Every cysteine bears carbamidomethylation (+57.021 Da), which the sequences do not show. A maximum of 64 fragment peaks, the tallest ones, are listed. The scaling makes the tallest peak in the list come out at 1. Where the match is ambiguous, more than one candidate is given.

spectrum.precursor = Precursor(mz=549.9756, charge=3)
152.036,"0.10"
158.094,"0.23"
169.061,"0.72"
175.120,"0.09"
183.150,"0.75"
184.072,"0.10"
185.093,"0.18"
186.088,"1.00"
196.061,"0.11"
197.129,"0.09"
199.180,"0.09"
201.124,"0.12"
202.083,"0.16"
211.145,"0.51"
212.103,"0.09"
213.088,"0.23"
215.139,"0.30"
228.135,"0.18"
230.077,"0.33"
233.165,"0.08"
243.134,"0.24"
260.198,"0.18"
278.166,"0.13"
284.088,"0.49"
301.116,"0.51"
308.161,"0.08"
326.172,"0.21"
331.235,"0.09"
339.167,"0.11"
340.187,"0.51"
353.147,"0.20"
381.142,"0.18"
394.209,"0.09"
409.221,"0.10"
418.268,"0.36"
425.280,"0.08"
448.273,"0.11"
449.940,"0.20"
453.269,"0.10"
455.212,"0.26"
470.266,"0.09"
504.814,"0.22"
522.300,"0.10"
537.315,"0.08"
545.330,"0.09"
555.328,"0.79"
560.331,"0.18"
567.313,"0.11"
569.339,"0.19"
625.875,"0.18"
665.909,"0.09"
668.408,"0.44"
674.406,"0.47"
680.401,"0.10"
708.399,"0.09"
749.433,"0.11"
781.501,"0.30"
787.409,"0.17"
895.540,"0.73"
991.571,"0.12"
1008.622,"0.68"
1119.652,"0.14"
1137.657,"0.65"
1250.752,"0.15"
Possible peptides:
1. ANDPLEINLIHSALK (very strong)
Modifications: none; Chemical formula: C73H122N20O23; Monoisotopic mass: 1646.8992 Da; Intensity explained: 86%; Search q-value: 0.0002; Order taken from the database: A1-N2, L14-K15
Fragment ions:
a2+: 158.094
b2-NH3+: 169.061
int(PL-CO): 183.150
int(DP-CO): 185.093
b2+: 186.088
y4-NH3++: 201.124
int(ND-CO): 202.083
int(PL): 211.145
int(DP): 213.088
int(LE-CO): 215.139
int(IN): 228.135
int(ND): 230.077
int(LE): 243.134
y2+: 260.198
y5++: 278.166
b3-NH3+: 284.088
b3+: 301.116
int(DPL): 326.172
y3+: 331.235
int(PLE): 340.187
b4-NH3+: 381.142
int(IHSA): 409.221
y4+: 418.268
y8++: 448.273
y12+++: 449.940
int(DPLE): 455.212
y9++: 504.814
y5-H2O+: 537.315
y5+: 555.328
y10-H2O++: 560.331
int(PLEIN): 567.313
y10++: 569.339
y11++: 625.875
y6+: 668.408
y12++: 674.406
int(PLEINL): 680.401
y7+: 781.501
y8+: 895.540
y9+: 1008.622
y10-H2O+: 1119.652
y10+: 1137.657
y11+: 1250.752

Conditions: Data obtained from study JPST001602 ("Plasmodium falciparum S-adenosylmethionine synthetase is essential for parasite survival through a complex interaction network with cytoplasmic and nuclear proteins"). Sample details: organism: Plasmodium falciparum; strain: NF54; extract: streptavidin pull-down of biotinylated proteins; method: nanoLC-MS/MS Orbitrap Exploris 480 DDA positive mode. The protease used was trypsin. The technique used to fragment the peptides was HCD.